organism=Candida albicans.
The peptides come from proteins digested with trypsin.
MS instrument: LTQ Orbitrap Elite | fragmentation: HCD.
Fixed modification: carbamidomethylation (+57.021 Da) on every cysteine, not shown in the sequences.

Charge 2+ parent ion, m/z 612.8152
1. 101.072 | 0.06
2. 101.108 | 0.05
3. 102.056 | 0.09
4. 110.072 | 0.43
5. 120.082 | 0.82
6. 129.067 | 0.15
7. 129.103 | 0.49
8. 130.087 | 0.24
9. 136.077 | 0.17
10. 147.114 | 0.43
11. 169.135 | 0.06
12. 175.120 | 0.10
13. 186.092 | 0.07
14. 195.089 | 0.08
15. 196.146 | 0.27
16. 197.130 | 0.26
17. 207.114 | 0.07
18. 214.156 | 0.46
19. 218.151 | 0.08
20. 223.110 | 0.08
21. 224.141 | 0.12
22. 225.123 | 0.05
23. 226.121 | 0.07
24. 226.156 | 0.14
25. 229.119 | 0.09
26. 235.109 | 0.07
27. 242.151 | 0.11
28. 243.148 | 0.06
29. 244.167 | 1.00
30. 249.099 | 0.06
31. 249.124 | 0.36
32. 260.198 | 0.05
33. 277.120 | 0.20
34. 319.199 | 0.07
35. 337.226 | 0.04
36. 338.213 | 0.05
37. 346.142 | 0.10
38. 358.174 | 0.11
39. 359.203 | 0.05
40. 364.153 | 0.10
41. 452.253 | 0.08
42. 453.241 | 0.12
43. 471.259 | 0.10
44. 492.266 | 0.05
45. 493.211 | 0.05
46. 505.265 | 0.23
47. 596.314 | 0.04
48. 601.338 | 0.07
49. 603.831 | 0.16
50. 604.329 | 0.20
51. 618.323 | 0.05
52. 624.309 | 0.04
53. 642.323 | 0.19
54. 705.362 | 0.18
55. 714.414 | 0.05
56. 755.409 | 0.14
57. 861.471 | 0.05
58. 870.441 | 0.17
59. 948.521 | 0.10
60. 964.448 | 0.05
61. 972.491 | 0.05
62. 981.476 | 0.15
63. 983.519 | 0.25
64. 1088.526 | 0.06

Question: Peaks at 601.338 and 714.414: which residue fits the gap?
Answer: Gap: 113.076 | Match: leucine or isoleucine (L/I) | Residue mass: 113.084

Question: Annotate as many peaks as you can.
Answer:
- 101.11: imm K
- 102.06: imm E
- 120.08: imm F
- 129.10: y1-18
- 130.09: y1-17
- 147.11: y1
- 226.16: y2-18
- 244.17: y2
- 249.12: a2
- 277.12: b2
- 346.14: b3-18
- 358.17: int(NKD)
- 364.15: b3
- 471.26: int(INKD)
- 493.21: b4-18
- 596.31: a5
- 601.34: y5
- 624.31: b5
- 714.41: y6
- 948.52: y8
- 964.45: b8-17
- 981.48: b8

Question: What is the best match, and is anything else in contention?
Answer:
- FESFINKDPK - probable
Probably co-isolated: QILDLHGETAK [z=2] - y2 218.15, b2 242.15, y3 319.20, y5 505.27, y6 642.32, y7 755.41, y8 870.44, y9 983.52